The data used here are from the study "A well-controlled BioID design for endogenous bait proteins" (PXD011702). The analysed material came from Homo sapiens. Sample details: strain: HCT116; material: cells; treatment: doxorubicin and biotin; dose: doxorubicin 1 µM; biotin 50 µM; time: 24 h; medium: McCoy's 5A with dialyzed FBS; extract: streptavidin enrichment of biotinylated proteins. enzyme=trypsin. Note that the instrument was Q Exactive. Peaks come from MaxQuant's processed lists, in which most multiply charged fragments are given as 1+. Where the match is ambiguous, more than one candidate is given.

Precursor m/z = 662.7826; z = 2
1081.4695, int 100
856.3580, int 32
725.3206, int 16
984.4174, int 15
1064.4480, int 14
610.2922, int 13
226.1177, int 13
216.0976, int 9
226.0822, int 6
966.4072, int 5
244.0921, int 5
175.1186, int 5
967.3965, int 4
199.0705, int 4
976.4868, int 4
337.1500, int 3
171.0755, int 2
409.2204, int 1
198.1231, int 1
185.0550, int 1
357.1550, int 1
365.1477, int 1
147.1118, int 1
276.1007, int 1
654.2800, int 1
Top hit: NEPQMDSNYAR
Conf.: near certain, 99%
Lower-ranked matches: nothing close
Chemical formula: C53H81N17O21S
Calculated monoisotopic mass: 1323.5514 Da
Mass error: -0.5 ppm
Bonds covered: 7 of 10
Protein match: Myocardin-related transcription factor B (MRTFB, Q9ULH7)
Taxon: Homo sapiens
Neutral mass: 1323.551 Da
Residues the ladder does not order: N1-E2, S7-N8, Y9-A10
Fragment ions:
1081.4695, int 100 y(9)
856.3580, int 32 y(7)
725.3206, int 16 y(6)
984.4174, int 15 y(8)
1064.4480, int 14 y(9)-NH3
610.2922, int 13 y(5)
226.1177, int 13 internal PQ
216.0976, int 9 a(2)
226.0822, int 6 b(2)-H2O
966.4072, int 5 y(8)-H2O
244.0921, int 5 b(2)
175.1186, int 5 y(1)
967.3965, int 4 y(8)-NH3
199.0705, int 4 none
976.4868, int 4 none
337.1500, int 3 none
171.0755, int 2 none
409.2204, int 1 y(3)
198.1231, int 1 internal PQ-CO
185.0550, int 1 none
357.1550, int 1 internal PQM
365.1477, int 1 none
147.1118, int 1 none
276.1007, int 1 none
654.2800, int 1 none